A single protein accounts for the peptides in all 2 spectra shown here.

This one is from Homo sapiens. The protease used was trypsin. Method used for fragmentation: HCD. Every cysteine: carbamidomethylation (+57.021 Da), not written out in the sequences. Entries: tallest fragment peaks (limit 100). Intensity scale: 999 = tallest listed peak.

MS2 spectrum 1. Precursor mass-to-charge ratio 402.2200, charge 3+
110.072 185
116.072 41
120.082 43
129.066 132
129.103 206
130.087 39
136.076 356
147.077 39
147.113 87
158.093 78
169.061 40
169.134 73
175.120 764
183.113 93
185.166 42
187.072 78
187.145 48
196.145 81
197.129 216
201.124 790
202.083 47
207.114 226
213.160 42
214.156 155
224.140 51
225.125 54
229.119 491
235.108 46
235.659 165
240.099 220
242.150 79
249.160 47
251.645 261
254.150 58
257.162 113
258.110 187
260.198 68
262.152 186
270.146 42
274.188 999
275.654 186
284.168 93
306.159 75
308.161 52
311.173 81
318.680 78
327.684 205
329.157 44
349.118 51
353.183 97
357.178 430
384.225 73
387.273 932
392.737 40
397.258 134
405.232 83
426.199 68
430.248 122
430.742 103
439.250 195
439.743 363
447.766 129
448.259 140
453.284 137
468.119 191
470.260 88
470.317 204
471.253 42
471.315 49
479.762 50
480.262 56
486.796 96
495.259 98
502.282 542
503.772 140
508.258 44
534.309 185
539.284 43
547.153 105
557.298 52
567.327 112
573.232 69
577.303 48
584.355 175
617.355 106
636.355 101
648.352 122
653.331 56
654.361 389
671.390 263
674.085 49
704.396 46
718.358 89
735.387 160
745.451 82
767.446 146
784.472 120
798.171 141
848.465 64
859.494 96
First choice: VEQLSNM[Oxidation]IVR
How sure: 0.90
Ion assignments: 158.093 is y1-NH3, 175.120 is y1, 201.124 is a2, 229.119 is b2, 257.162 is y2-NH3, 274.188 is y2, 349.118 is int. SNM[Oxidation], 357.178 is b3, 387.273 is y3, 470.260 is b4, 479.762 is y8-H2O 2+, 480.262 is y8-H2O 2+ M+1, 534.309 is y4, 539.284 is b5-H2O, 557.298 is b5, 584.355 is y5-CH4SO, 648.352 is y5, 653.331 is b6-H2O, 671.390 is y6-CH4SO, 718.358 is y6-NH3, 735.387 is y6, 784.472 is y7-CH4SO, 848.465 is y7

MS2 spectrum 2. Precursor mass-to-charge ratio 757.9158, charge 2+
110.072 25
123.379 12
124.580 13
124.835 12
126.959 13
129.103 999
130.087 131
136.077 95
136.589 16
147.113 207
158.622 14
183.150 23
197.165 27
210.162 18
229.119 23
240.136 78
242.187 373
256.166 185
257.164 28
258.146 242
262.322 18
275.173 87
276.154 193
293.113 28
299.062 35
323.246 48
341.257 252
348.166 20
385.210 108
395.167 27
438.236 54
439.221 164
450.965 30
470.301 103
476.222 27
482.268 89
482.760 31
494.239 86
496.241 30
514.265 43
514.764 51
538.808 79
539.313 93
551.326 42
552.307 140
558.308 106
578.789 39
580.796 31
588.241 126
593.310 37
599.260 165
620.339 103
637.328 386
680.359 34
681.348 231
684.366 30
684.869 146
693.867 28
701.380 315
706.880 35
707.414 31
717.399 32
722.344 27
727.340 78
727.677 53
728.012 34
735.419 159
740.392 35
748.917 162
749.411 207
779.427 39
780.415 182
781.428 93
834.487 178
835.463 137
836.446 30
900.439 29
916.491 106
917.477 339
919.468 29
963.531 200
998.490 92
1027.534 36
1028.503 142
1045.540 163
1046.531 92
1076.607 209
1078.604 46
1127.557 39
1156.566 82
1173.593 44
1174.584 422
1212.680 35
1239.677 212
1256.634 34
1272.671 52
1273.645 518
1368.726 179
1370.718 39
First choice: LKVEQHVELYQ[Deamidated]K
How sure: 0.99
Ion assignments: 110.072 is imm(H), 129.103 is y1-H2O, 130.087 is y1-NH3, 136.077 is imm(Y), 147.113 is y1, 229.119 is int. VE, 242.187 is b2, 258.146 is y2-H2O, 276.154 is y2, 293.113 is int. YQ[Deamidated], 323.246 is b3-H2O, 341.257 is b3, 395.167 is int. EQH, 439.221 is y3, 470.301 is b4, 482.268 is b8 2+, 494.239 is int. VEQH, 514.265 is y8-H2O 2+, 514.764 is y8-NH3 2+, 538.808 is b9 2+, 539.313 is b9 2+ M+1, 552.307 is y4, 578.789 is y9-H2O 2+, 620.339 is b10 2+, 637.328 is y10 2+, 681.348 is y5, 684.869 is b11 2+, 701.380 is y11 2+, 717.399 is b6-H2O, 735.419 is b6, 748.917 is precursor-H2O 2+, 749.411 is precursor-NH3 2+, 780.415 is y6, 834.487 is b7, 900.439 is y7-NH3, 917.477 is y7, 963.531 is b8, 1027.534 is y8-H2O, 1028.503 is y8-NH3, 1045.540 is y8, 1076.607 is b9, 1156.566 is y9-H2O, 1174.584 is y9, 1239.677 is b10, 1256.634 is y10-NH3, 1273.645 is y10, 1368.726 is b11

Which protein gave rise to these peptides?
Transforming growth factor beta-1 proprotein (TGFB1, P01137).

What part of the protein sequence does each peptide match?
LKVEQHVELYQK (162-173), VEQLSNMIVR (376-385).

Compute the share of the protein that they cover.
The peptides include 22 of the 390 residues of the protein (6%).